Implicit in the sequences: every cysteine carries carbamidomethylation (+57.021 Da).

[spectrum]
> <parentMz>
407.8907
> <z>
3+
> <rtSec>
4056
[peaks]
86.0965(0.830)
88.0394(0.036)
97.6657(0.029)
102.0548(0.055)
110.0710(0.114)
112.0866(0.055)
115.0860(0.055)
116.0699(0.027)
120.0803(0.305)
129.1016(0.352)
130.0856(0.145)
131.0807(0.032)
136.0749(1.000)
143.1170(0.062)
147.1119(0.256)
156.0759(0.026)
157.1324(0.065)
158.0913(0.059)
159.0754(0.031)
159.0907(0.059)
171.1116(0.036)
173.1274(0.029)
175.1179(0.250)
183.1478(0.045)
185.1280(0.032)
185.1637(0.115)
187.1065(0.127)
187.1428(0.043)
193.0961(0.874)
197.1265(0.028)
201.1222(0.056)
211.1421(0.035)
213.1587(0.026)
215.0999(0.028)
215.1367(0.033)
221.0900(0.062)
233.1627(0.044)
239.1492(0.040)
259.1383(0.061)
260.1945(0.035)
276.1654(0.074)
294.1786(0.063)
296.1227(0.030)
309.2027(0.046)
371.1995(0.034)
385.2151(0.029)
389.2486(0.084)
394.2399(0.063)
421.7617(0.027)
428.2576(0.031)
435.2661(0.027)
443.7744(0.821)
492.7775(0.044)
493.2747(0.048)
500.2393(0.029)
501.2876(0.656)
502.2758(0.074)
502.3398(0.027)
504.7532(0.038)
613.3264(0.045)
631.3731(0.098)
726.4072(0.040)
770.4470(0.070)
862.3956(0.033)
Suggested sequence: GYDVREIITR (firm, 99%)
Mods: none
Calculated mass: 1220.6513 Da
Precursor error: -0.9 ppm
Share of listed intensity explained: 69%
Cleavages seen: 7 of 9
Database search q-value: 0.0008
Ions assigned: y1 = 175.12, y2 = 276.17, y3 = 389.25, y5 = 631.37, y6^2 = 394.24, y7^2 = 443.77, y8^2 = 501.29, b2 = 221.09, y1-17 = 158.09, y2-17 = 259.14, y6-17 = 770.45, y7-17^2 = 435.27, y8-17^2 = 492.78, a2 = 193.10, int(DV-28) = 187.11, int(IT-28) = 187.14, int(IT-18) = 197.13, int(DV) = 215.10, int(IT) = 215.14, int(DVR) = 371.20, int(VRE) = 385.22, imm. L/I = 86.10, imm. D = 88.04, imm. E = 102.05, imm. R-17 = 112.09, imm. Y = 136.07, y8-17^2 13C = 493.27

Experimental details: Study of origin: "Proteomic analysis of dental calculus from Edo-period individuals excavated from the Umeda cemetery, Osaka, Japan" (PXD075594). The sample: organism: Homo sapiens; material: dental calculus (archaeological). Digested with trypsin. Peptides were fragmented with HCD and the spectra were recorded on Q Exactive Plus.